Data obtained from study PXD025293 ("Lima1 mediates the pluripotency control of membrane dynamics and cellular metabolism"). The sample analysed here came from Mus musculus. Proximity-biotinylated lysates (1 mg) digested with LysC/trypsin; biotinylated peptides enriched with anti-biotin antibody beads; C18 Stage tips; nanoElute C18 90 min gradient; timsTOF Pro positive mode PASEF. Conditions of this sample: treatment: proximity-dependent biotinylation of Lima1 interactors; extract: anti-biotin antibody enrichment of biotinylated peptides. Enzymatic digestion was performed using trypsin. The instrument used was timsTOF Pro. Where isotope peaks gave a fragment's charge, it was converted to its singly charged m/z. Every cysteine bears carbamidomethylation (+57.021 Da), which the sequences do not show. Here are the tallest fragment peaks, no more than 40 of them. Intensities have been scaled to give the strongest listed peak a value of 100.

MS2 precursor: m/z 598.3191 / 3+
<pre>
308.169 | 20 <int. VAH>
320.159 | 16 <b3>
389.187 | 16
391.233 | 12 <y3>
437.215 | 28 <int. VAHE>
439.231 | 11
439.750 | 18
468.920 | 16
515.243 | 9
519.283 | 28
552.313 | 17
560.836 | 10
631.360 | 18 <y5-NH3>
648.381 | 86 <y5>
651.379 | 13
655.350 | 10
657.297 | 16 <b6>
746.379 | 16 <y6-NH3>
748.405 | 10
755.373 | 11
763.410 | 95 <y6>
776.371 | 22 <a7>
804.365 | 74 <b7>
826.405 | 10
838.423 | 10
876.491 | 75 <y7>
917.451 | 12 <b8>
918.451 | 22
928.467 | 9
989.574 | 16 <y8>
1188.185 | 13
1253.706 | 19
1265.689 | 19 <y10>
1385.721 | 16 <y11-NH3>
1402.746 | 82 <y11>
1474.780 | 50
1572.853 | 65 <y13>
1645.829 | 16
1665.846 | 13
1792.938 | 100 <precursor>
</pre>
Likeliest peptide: GYVAHEFILDTRPFK, probability 99%
Modifications: none
Theoretical neutral mass: 1791.9308 Da
Mass error: +2.6 ppm
Bonds covered: 10 of 14
From protein: Glycine dehydrogenase (decarboxylating), mitochondrial (Gldc, Q91W43)
Organism: Mus musculus
Precursor neutral mass: 1791.935 Da